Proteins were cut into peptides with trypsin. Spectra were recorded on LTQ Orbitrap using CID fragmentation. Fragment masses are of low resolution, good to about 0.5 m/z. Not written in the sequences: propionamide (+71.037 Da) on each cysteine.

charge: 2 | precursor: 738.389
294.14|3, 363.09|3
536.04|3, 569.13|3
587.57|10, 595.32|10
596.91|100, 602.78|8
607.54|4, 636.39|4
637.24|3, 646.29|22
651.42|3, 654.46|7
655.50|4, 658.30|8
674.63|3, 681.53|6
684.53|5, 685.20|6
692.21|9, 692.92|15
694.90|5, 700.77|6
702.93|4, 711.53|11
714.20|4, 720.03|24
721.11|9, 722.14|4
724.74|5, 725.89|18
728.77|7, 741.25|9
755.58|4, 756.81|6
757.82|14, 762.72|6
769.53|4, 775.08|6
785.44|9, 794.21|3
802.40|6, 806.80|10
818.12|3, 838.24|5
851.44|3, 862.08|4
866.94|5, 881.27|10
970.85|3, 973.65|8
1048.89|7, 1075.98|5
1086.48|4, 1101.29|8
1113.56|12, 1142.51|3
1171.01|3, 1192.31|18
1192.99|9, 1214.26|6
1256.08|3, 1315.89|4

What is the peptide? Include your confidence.
  IAVPTLSGTGSETSR (prob. 99%)

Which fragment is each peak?
mz,ion
595.32,b6
596.91,y12++
636.39,y6
646.29,y13++
654.46,a7
794.21,y8
881.27,y9
1113.56,b12
1192.31,y12

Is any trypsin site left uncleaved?
No, none.